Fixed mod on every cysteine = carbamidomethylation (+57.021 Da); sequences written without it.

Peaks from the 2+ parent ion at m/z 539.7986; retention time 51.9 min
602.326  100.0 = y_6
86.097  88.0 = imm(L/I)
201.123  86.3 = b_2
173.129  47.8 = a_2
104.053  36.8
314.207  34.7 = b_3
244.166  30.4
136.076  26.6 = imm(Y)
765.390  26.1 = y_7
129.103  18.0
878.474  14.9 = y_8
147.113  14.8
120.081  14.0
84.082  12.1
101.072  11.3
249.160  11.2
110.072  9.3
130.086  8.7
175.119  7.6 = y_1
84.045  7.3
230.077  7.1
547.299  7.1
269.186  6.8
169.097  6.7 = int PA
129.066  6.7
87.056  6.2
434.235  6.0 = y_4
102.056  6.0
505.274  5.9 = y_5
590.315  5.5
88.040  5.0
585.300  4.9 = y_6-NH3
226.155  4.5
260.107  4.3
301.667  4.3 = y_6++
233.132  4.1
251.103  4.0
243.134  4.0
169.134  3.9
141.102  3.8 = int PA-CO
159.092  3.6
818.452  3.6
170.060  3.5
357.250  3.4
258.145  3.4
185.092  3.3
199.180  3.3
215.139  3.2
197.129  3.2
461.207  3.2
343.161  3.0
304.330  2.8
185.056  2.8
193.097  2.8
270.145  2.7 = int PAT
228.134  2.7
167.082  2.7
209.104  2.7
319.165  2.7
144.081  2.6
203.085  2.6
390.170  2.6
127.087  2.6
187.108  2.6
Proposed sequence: SLLYPATTGR (prob. 99%)
Modified residues: none | Precursor error: +0.7 ppm | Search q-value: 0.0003 | Peptide ends: one end was not made by the enzyme | Stretches of unproven order: S1-L2, T7-G9

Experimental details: Proteolytic enzyme: trypsin. Which instrument? Q Exactive.